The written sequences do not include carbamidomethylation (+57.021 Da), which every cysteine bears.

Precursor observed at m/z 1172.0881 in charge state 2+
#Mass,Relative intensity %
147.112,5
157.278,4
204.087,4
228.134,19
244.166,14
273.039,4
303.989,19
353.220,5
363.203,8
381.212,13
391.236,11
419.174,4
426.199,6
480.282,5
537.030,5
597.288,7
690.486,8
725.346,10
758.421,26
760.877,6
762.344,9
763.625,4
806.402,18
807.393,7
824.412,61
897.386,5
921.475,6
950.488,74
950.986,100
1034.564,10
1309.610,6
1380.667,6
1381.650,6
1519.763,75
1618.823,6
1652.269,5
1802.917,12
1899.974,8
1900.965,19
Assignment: VQTDPPSVPICDLYPNGVFPK - confident, 99%
Modified residues: only the fixed ones
Elemental formula: C107H163N25O32S
Precursor error: -0.0 ppm
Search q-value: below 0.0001
Source protein: Methionine aminopeptidase 2 (METAP2, Q3ZC89)
Location: 110-130
Species: Bos taurus
Precursor neutral mass: 2342.162 Da
Stretches of unproven order: V1-Q2, T3-D4, P6-S7, C11-D12, L13-Y14, P15-V18
Annotated peaks: 147.112 y1, 228.134 b2, 244.166 y2, 381.212 int. PPSV, 391.236 y3, 426.199 b4-18, 725.346 b7, 758.421 y7, 806.402 b8-18, 807.393 b8-17, 824.412 b8, 921.475 b9, 950.488 y17^2+, 950.986 y17^2+ isotope, 1034.564 b10, 1309.610 b12, 1519.763 y13, 1618.823 y14, 1802.917 y16, 1899.974 y17

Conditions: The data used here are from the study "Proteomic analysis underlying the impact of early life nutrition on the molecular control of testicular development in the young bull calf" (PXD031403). Material from Bos taurus was analysed. Conditions of this sample: material: testes parenchyma. The protease here was trypsin. Instrument used: Q Exactive. Fragmentation used: HCD.